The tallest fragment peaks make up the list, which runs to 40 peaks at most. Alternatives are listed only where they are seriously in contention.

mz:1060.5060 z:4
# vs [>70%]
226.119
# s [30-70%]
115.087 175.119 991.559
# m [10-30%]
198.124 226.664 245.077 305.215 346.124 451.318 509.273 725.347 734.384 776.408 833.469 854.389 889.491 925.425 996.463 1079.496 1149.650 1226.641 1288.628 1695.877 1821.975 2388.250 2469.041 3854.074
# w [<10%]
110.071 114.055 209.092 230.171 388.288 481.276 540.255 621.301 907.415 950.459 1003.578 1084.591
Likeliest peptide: (+42.01)-AEPQPPSGGLTDEAALSCCSDADPSTK(+304.21)DFLLQQTMLR
How sure: low
Ion assignments:
991.559 → y14^2+
175.119 → y1
1149.650 → y9
305.215 → tag ion
833.469 → internal PSTK(+304.21)D
1288.628 → y20^2+
776.408 → y6
889.491 → y7
509.273 → internal PPSGGL
346.124 → internal TDE
114.055 → b1
1084.591 → y16^2+

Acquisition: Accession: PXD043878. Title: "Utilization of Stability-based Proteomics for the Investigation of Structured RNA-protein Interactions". Taxon: Homo sapiens. The proteins underwent trypsin digestion. Acquisition: HCD on Orbitrap Exploris 480.